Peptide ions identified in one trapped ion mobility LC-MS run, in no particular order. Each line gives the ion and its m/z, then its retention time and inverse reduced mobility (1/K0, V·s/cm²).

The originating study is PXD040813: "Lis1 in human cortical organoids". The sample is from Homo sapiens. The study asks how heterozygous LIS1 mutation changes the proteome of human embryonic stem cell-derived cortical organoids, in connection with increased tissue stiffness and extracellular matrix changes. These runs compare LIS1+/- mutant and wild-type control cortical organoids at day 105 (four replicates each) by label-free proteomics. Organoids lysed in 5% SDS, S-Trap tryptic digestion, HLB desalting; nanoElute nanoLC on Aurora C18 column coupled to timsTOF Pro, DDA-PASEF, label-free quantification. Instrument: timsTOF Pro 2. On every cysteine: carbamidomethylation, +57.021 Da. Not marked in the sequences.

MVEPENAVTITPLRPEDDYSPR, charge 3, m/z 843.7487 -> 1/K0 0.920, RT 55.0 min
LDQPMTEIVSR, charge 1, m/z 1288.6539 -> 1/K0 1.534, RT 42.0 min
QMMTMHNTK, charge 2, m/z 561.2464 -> 1/K0 0.856, RT 6.3 min
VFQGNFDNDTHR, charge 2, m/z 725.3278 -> 1/K0 0.974, RT 18.2 min
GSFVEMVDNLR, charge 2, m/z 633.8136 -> 1/K0 0.906, RT 59.9 min
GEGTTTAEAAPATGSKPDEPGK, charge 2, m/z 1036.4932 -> 1/K0 1.123, RT 13.8 min
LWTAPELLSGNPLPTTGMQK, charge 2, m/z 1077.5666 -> 1/K0 1.179, RT 74.2 min
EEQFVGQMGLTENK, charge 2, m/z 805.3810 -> 1/K0 1.014, RT 43.3 min
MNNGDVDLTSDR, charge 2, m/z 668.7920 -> 1/K0 0.911, RT 22.0 min
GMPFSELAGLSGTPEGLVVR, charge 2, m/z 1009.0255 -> 1/K0 1.149, RT 79.5 min
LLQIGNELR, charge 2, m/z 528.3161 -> 1/K0 0.857, RT 41.6 min
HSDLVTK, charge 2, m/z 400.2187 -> 1/K0 0.743, RT 2.3 min
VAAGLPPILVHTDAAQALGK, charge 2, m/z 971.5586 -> 1/K0 1.202, RT 60.3 min
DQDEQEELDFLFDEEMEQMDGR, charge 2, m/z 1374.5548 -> 1/K0 1.280, RT 91.1 min
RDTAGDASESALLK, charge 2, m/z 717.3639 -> 1/K0 0.950, RT 20.6 min
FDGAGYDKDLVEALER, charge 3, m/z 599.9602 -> 1/K0 0.803, RT 60.2 min
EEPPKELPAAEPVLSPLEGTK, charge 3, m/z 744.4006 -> 1/K0 0.890, RT 55.1 min
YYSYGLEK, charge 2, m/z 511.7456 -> 1/K0 0.821, RT 26.0 min
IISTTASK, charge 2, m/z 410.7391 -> 1/K0 0.732, RT 6.7 min
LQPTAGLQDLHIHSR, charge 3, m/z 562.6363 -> 1/K0 0.822, RT 36.7 min
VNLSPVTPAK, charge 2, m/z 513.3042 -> 1/K0 0.805, RT 27.7 min
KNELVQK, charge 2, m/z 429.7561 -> 1/K0 0.728, RT 2.2 min
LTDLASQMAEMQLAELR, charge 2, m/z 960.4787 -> 1/K0 1.108, RT 74.0 min
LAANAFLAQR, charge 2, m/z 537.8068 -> 1/K0 0.817, RT 38.5 min
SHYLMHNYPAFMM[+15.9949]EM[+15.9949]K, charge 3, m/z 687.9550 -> 1/K0 0.819, RT 61.6 min
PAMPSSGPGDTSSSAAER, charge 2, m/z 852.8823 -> 1/K0 1.058, RT 18.9 min
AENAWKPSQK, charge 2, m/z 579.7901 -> 1/K0 0.859, RT 6.6 min
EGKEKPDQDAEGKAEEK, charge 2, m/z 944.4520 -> 1/K0 1.061, RT 3.4 min
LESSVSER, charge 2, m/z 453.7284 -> 1/K0 0.784, RT 7.2 min
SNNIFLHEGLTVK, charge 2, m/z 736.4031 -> 1/K0 0.985, RT 43.2 min
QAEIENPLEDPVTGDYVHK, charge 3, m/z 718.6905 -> 1/K0 0.934, RT 51.9 min
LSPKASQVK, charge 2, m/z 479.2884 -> 1/K0 0.800, RT 1.2 min
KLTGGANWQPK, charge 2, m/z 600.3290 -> 1/K0 0.915, RT 14.9 min
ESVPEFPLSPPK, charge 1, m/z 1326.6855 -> 1/K0 1.543, RT 54.5 min
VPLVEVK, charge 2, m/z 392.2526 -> 1/K0 0.740, RT 21.3 min
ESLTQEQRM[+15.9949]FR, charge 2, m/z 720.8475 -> 1/K0 0.965, RT 40.3 min
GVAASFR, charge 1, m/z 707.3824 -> 1/K0 1.046, RT 30.5 min
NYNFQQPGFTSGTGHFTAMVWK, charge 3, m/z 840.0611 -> 1/K0 0.935, RT 63.4 min
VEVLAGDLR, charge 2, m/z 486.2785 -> 1/K0 0.813, RT 36.8 min
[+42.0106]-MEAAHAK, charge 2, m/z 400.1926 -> 1/K0 0.738, RT 7.2 min
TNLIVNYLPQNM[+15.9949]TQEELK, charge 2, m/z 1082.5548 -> 1/K0 1.163, RT 59.5 min
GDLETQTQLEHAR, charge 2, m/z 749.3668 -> 1/K0 0.988, RT 19.1 min
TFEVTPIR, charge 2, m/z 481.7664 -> 1/K0 0.791, RT 36.8 min
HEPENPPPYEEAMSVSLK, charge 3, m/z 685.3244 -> 1/K0 0.872, RT 48.6 min
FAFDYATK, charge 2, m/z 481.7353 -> 1/K0 0.790, RT 39.5 min
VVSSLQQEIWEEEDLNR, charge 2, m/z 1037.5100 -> 1/K0 1.120, RT 59.5 min